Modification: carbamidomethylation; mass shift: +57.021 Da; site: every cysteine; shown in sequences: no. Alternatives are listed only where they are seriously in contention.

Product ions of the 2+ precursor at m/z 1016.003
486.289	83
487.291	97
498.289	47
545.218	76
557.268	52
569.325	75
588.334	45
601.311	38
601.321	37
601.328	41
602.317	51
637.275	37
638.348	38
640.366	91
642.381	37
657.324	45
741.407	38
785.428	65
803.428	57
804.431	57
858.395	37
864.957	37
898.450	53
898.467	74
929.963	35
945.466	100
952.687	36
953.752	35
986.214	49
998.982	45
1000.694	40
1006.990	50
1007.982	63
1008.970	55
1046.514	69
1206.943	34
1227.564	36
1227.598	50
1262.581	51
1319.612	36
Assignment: AALEIAAEESTGTWDPELK (almost certain, 99%)
Mods: none
Formula: C89H139N21O33
Monoisotopic mass: 2029.9844 Da
Bond coverage: 9 of 18
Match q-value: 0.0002
From protein: Ribulose bisphosphate carboxylase large chain (NEF87_003640, A0ABY6HV16)
Taxon: Candidatus Lokiarchaeum
Precursor neutral mass: 2029.991 Da
Stretches of unproven order: A1-I5, G12-W14, P16-K19
Peak assignments: y4 486.289 | y5 601.321 | y8 945.466 | y9 1046.514 | y11 1262.581 | b5 498.289 | b6 569.325 | b7 640.366 | b9 898.450 | prec-H2O^2 1006.990

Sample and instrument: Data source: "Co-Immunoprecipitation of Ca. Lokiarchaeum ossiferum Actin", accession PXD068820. Organism: Candidatus Lokiarchaeum ossiferum. The study asks which proteins interact with the archaeal actin homologue (Lokiactin) in the Asgard archaeon Candidatus Lokiarchaeum ossiferum, as part of work on actin-dependent protrusion dynamics and crawling motility. Formaldehyde-crosslinked enrichment cultures were lysed, and Lokiactin complexes were immunoprecipitated with an anti-Lokiactin antibody, with IgG beads as the negative control, in replicate pull-downs. Recorded for this sample: material: formaldehyde-crosslinked cell lysate; treatment: IgG beads (control); extract: immunoprecipitation, on-bead digest. Digestion was done with trypsin. Acquisition instrument: timsTOF HT.